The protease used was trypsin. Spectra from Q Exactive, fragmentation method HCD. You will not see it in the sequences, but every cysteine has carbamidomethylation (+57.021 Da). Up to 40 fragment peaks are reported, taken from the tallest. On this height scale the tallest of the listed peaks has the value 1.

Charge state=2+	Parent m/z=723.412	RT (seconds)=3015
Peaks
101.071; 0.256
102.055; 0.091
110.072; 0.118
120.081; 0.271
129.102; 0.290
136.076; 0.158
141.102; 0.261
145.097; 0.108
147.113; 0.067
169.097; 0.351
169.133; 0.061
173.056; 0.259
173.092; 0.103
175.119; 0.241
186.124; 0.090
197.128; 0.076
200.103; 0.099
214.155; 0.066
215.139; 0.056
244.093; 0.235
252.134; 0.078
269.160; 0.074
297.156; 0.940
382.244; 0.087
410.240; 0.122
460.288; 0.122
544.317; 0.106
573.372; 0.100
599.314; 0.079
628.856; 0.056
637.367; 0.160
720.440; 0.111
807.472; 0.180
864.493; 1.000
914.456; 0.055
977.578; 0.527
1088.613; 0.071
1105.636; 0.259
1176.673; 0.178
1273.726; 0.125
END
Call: ATPAQIGSFITALR
Confidence in the match: almost certain
Mods: none | Theoretical neutral mass: 1444.8038 Da | Explained intensity: 77% | Cleavages seen: 10 of 13 | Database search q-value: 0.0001 | Taxon: Acetivibrio thermocellus | Neutral mass: 1444.809 Da | Order not fixed by the main ion series: A1-T2, T11-L13
What each peak is:
175.12,y1
460.29,y4
573.37,y5
720.44,y6
807.47,y7
864.49,y8
977.58,y9
1105.64,y10
1176.67,y11
1273.73,y12
637.37,y12^2+
173.09,b2
1088.61,y10-NH3
544.32,y10-H2O^2+
628.86,y12-NH3^2+
252.13,b3-H2O
145.10,a2
141.10,internal-PA-CO
169.10,internal-PA
197.13,internal-IT-H2O
200.10,internal-AQ
215.14,internal-IT
297.16,internal-PAQ
410.24,internal-PAQI
101.07,imm. Q
120.08,imm. F